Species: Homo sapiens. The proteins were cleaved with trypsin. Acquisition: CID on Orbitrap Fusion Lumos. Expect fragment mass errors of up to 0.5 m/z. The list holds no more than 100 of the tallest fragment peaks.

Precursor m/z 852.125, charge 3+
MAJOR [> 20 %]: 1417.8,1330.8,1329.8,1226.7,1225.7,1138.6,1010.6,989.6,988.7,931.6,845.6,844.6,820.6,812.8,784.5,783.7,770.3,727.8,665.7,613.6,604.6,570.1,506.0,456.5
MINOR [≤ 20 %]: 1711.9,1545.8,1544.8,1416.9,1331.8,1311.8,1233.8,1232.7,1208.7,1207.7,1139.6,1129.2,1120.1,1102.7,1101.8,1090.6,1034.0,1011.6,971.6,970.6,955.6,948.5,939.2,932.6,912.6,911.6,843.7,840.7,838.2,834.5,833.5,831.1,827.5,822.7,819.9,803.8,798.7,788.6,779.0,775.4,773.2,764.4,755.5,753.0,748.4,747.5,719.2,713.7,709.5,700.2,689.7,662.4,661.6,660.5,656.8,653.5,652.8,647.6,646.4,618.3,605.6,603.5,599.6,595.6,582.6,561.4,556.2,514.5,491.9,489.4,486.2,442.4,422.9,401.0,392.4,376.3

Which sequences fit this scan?
(tmt)-SPTMHQVQSPMLGSPSGNLK(tmt)
P(correct): 0.99

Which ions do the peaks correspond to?
376.3	y(1)
392.4	b(5)++
422.9	y(6)++
456.5	b(6)++
489.4	y(2)
506.0	b(7)++
570.1	b(8)++
603.5	y(3)
613.6	b(9)++
646.4	b(4)
647.6	b(4) isotope
660.5	y(4)
665.7	y(11)++
727.8	b(11)++
747.5	y(5)
748.4	y(5) isotope
755.5	a(5)
773.2	y(13)++
783.7	b(12)++
812.8	b(13)++
822.7	y(14)++
844.6	y(6)
845.6	y(6) isotope
911.6	b(6)
912.6	b(6) isotope
931.6	y(7)
932.6	y(7) isotope
970.6	y(8)-H2O
988.7	y(8)
989.6	y(8) isotope
1010.6	b(7)
1011.6	b(7) isotope
1101.8	y(9)
1102.7	y(9) isotope
1138.6	b(8)
1139.6	b(8) isotope
1207.7	b(9)-H2O
1225.7	b(9)
1226.7	b(9) isotope
1232.7	y(10)
1311.8	y(11)-H2O
1329.8	y(11)
1416.9	y(12)
1544.8	y(13)

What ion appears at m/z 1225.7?
It is b(9) at m/z 1225.7: the first 9 residues (SPTMHQVQS), charge 1+.

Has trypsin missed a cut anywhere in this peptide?
None.

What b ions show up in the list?
b4, b5, b6, b7, b8, b9, b11, b12 and b13.